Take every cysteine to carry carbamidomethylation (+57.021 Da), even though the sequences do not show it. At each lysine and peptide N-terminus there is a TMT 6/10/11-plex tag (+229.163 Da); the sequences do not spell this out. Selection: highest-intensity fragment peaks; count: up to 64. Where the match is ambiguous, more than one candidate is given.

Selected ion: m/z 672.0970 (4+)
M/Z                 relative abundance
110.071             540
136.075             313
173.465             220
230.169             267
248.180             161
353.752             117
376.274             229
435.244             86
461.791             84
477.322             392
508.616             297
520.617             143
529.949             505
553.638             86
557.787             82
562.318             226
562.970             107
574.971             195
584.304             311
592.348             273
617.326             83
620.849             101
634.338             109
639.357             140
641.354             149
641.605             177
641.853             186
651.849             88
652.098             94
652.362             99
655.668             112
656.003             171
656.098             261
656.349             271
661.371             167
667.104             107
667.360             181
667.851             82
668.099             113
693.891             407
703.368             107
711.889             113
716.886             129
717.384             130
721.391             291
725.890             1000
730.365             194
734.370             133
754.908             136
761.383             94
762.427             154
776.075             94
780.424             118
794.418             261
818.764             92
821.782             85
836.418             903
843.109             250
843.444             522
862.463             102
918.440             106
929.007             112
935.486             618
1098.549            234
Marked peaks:
m/z 725.890: b8++
m/z 836.418: y5
m/z 935.486: y6
m/z 110.071: H immonium
m/z 529.949: b9+++
m/z 477.322: y2
m/z 136.075: Y immonium
m/z 584.304: b10+++
m/z 721.391: y4
m/z 592.348: y3
m/z 656.349: prec-CH4SO++++ isotope
m/z 230.169: intact tag
m/z 794.418: b9++
m/z 656.098: prec-CH4SO++++
m/z 1098.549: y7
m/z 376.274: y1
m/z 562.318: b5++
m/z 656.003: b12+++ isotope
m/z 661.371: b7++
m/z 717.384: b8-NH3++
m/z 716.886: b8-H2O++
m/z 655.668: b12+++
m/z 652.362: b7-H2O++
m/z 617.326: b11+++
Suggested sequence: KFM[Oxidation]QNPTEHYVDEDTK - 99%
Modifications: oxidation on M3
Chemical formula: C110[13C]12H188N25[15N]3O37S
Theoretical neutral mass: 2684.3725 Da
Intensity explained: 57%
Cleavages seen: 10 of 15
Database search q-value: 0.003
Protein: ATP-dependent RNA helicase SUB2 (CTHT_0012740, G0S189)
Residues: 248-263
Organism: Chaetomium thermophilum
Neutral mass: 2684.359 Da
Residues whose order the peaks leave open: K1-N5, P6-T7

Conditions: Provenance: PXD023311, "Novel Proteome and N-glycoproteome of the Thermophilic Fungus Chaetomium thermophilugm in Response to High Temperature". Species: Thermochaetoides thermophila. The sample: strain: CGMCC 3.17990; material: mycelium; medium: CCM medium; time: 3 days growth; temperature: 30, 50 and 55 °C mixed in one TMT set; fraction: 14. Protein cleavage by trypsin. Note that the data were acquired on Q Exactive Plus with HCD fragmentation.